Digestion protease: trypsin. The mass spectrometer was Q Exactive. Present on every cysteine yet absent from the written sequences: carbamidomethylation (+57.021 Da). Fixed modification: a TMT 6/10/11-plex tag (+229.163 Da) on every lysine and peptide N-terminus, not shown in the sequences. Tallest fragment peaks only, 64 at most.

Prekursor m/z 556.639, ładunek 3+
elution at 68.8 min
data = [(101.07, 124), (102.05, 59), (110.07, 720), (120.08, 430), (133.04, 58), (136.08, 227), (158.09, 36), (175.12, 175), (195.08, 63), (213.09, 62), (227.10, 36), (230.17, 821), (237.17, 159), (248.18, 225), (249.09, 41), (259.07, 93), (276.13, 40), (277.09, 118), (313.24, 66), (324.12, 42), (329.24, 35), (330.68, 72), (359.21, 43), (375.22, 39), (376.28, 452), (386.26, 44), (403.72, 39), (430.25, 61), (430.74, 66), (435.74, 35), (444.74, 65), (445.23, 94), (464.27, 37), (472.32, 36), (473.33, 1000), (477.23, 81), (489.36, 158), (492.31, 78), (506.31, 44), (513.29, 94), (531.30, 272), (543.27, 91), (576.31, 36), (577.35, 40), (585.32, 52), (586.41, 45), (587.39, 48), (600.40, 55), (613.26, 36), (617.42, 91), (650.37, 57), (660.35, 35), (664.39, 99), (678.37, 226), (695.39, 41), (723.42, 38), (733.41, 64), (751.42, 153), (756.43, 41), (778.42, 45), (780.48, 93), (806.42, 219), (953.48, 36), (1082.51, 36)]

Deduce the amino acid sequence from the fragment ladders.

The precursor ion (m/z 556.639, charge 3+) has a neutral mass of 1666.895 Da.

y series, C-terminal end first, starting from the mass of water plus a proton (19.018):
y1 376.28: +357.26 = K(+229.16)
y2 473.33: +97.05 = P
y3 586.41: +113.08 = L/I
Remaining mass between the last y ion and MH+: 1081.49 = residues not identified by this step

With a proton (1.007) as the starting point, the b ladder from the N-terminus reads:
b1 359.21: +358.20 = E with the terminal +229.16
b2 430.25: +71.04 = A
b3 531.30: +101.05 = T
b4 678.37: +147.07 = F
b5 806.42: +128.05 = Q
b7 1082.51: +276.09 = perhaps E + M(+15.99) (order unknown)
The gap from the last b ion to the whole peptide (MH+, less water) is 567.38, which corresponds to residues not identified by this step

What the steps support is EATFQ<gap 276.09>LPK; they leave the rest open. Leu and Ile weigh the same, so both are written L.

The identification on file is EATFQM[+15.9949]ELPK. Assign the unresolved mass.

M[+15.9949]E weighs 276.078, for the gap of 276.09.
The whole peptide comes to 1666.901 Da, against 1666.895 measured.

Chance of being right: 99%
Peak identities: 473.33 = y(2); 230.17 = tag ion; 376.28 = y(1); 120.08 = imm. F; 531.30 = b(3); 678.37 = b(4); 806.42 = b(5); 237.17 = y(2) 2+; 101.07 = imm. Q; 513.29 = b(3)-H2O; 430.25 = b(2); 102.05 = imm. E; 650.37 = a(4); 586.41 = y(3); 778.42 = a(5); 359.21 = b(1); 1082.51 = b(7); 660.35 = b(4)-H2O
Probable second peptide in the scan: FSISSHYQLK (3+), giving 489.36 = y(2); 577.35 = b(3); 617.42 = y(3); 664.39 = b(4); 751.42 = b(5); 780.48 = y(4)